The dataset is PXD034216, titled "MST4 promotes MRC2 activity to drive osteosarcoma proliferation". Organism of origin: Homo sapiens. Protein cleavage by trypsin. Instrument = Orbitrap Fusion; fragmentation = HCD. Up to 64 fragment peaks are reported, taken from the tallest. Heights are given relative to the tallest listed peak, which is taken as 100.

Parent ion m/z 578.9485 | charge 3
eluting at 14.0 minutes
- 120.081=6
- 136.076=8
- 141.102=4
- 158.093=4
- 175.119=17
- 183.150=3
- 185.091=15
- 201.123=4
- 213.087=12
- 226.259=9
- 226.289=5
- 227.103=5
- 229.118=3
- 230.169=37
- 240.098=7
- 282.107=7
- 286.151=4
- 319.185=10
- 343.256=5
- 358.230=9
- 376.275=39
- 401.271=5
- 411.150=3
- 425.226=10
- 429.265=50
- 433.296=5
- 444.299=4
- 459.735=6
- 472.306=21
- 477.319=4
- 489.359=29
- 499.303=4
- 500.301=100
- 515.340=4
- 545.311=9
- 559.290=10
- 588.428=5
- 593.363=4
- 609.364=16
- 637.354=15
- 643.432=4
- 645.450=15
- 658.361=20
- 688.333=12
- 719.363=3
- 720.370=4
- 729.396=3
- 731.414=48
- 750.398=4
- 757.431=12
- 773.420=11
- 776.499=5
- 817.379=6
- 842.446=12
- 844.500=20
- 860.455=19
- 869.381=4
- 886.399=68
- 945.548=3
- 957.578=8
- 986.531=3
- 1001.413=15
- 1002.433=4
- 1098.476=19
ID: (+229.16)-GAAAHPDS(-18.01)EEQQQR, very likely, 90%
Error: -2.7 ppm | Explained intensity: 56% | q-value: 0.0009 | Organism: Homo sapiens | Residues the ladder does not order: G1-A2
Annotated peaks: b4 at 500.301, y7 at 886.399, b3 at 429.265, tag ion at 230.169, a4 at 472.306, y9 at 1098.476, y1 at 175.119, a5 at 609.364, b5 at 637.354, int PD-CO at 185.091, y8 at 1001.413, y5 at 688.333, int PD at 213.087, b7^2 at 425.226, y4 at 559.290, b5^2 at 319.185, b2 at 358.230, int PDS(-18.01) at 282.107, y6 at 817.379, b8^2 at 459.735, a3 at 401.271, y2-NH3 at 286.151, y7-NH3 at 869.381, y1-NH3 at 158.093, int PDS(-18.01)E at 411.150